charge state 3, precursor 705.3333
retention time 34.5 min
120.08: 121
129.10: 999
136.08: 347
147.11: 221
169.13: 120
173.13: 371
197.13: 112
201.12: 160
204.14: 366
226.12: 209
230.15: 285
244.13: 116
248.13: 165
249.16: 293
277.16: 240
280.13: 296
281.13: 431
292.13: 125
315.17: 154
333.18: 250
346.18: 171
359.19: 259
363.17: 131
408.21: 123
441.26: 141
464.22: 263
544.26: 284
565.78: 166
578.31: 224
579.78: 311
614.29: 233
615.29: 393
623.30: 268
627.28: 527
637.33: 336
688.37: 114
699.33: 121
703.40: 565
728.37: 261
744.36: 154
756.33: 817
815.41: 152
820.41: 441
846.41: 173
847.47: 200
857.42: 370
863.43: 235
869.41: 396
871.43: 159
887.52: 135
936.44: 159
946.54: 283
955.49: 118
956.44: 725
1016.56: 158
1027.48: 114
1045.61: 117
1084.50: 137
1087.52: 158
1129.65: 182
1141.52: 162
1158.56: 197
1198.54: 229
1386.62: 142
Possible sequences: {"DKFSHISTGGGASLEYMEGK": "99%"}
PTMs: none
Monoisotopic mass: 2112.9786 Da
Intensity explained: 59%
Bonds covered: 16 of 19
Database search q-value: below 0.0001
Order not shown by the fragments: D1-K2, F3-H5
Fragment matches: y1-H2O 129.10; y6 756.33; y8 956.44; y5 627.28; y7 869.41; b5 615.29; int. IS-CO 173.13; y2 204.14; imm. Y 136.08; b12^2 579.78; b11^2 544.26; b13^2 623.30; y4 464.22; b6 728.37; int. ISTG 359.19; y3 333.18; b13-H2O^2 614.29; y12 1198.54; y1 147.11; b2-H2O 226.12; b12 1158.56; y11 1141.52; int. IS 201.12; b11 1087.52; y3-H2O 315.17; b15^2 744.36; b7 815.41; y14 1386.62; y10 1084.50; b7^2 408.21; imm. F 120.08; prec-H2O^3 699.33; b2 244.13; y9 1027.48

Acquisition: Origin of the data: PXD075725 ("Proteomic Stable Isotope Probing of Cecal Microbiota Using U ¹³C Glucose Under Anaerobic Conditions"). Experimental condition: organism: mouse cecal microbiota; treatment: 100% U-13C glucose labelling; medium: deoxygenated M9 medium with 0.3 g/L sodium thioglycolate; setting: anaerobic incubation. Cleaved with trypsin. Measured on Orbitrap Fusion Lumos (HCD).